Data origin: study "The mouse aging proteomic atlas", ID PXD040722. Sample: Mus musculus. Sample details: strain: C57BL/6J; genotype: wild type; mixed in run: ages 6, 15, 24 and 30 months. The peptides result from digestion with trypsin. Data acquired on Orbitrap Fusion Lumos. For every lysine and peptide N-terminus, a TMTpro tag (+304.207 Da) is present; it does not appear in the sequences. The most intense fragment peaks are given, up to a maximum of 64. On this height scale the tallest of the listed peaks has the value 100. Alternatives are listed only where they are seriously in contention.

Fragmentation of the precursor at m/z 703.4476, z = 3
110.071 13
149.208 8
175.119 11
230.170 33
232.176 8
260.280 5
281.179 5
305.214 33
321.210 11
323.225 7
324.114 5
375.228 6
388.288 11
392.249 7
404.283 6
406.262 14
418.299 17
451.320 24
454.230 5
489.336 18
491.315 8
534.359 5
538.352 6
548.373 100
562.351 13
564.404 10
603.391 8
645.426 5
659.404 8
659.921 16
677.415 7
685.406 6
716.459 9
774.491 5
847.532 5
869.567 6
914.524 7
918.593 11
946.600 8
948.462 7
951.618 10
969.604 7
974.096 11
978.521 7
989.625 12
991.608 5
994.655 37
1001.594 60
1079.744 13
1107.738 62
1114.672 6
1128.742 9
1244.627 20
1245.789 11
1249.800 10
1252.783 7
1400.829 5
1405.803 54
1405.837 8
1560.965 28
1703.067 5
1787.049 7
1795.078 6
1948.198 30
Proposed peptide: TGVKLPGGLEPK
Confidence: very strong, 99%
Elemental formula: C78[13C]21H169N17[15N]6O25; Calculated mass: 2107.3187 Da; Error: +1.1 ppm; Bonds covered: 8 of 11; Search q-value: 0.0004; Organism: Mus musculus; Observed mass: 2107.321 Da; Order not fixed by the main ion series: G2-V3, P6-G8
Interpreted peaks:
  305.214 tag ion
  406.262 b(1)
  451.320 y(1)
  454.230 internal PGGLE
  534.359 a(3)
  548.373 y(2)
  562.351 b(3)
  659.404 y(3)-H2O
  659.921 b(8)++
  677.415 y(3)
  716.459 b(9)++
  994.655 b(4)
  1001.594 y(7)
  1079.744 a(5)
  1107.738 b(5)
  1114.672 y(8)
  1560.965 b(10)
  1703.067 y(11)